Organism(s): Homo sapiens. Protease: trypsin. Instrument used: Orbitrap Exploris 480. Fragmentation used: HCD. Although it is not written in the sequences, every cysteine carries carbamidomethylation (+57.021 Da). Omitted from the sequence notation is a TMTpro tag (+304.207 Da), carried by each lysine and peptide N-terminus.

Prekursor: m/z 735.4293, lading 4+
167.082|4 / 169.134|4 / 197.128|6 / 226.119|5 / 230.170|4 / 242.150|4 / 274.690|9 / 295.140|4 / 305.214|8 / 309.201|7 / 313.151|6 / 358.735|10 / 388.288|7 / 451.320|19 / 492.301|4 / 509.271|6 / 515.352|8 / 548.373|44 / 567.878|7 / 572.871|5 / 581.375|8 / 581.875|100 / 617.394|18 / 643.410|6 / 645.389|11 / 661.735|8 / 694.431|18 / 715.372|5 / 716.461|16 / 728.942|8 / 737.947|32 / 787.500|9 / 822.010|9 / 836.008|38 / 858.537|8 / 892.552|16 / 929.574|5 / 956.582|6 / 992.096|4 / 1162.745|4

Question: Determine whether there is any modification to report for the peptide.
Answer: Yes, it bears phosphorylation on S17.

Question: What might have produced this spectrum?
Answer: PIQSKPQSPVIQAAAVS(+79.97)PK (99%)

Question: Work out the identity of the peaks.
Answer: y1 451.32; y2 548.37; y2++ 274.69; y3 715.37; b2 515.35; b3 643.41; b5 1162.75; b5++ 581.88; b7++ 694.43; b8++ 737.95; b10++ 836.01; b11++ 892.55; b12++ 956.58; b13++ 992.10; y3-H3PO4 617.39; y3-H3PO4++ 309.20; y4-H3PO4 716.46; y4-H3PO4++ 358.74; y5-H3PO4 787.50; y6-H3PO4 858.54; y7-H3PO4 929.57; b5-H2O++ 572.87; b8-H2O++ 728.94; internal PV-CO 169.13; internal PV 197.13; internal PQ 226.12; internal IQ 242.15; internal PQS-H2O 295.14; internal PQS 313.15; internal PQSPV 509.27; whole tag 305.21

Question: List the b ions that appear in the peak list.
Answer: b2, b3, b5, b7, b8, b10, b11, b12 and b13.

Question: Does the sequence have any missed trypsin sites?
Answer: No, none.